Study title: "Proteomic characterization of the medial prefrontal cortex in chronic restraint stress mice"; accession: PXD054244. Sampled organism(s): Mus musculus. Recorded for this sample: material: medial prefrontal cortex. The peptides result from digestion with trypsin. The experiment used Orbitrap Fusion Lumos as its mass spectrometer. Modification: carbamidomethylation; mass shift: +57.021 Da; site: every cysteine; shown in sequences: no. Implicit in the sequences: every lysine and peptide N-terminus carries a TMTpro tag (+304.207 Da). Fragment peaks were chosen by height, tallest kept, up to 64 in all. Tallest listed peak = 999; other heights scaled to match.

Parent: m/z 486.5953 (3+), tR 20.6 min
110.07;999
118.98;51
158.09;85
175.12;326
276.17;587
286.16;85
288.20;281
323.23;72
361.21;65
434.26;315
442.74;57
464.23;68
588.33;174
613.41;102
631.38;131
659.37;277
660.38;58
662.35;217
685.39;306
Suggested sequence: EPGAHSALDTR
Chance of being right: 0.99
PTMs: only the fixed ones; Molecular formula: C55[13C]7H101N17[15N]2O21; Explained intensity: 75%; Bond coverage: 7 of 10; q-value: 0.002; From protein: Secretogranin-1 (Chgb, P16014); Location: 423-433; Organism: Mus musculus
Fragment ions:
110.07 → immonium H
158.09 → y1-NH3
175.12 → y1
276.17 → y2
434.26 → b1
464.23 → y9++
588.33 → b3
631.38 → a4
659.37 → b4
662.35 → y6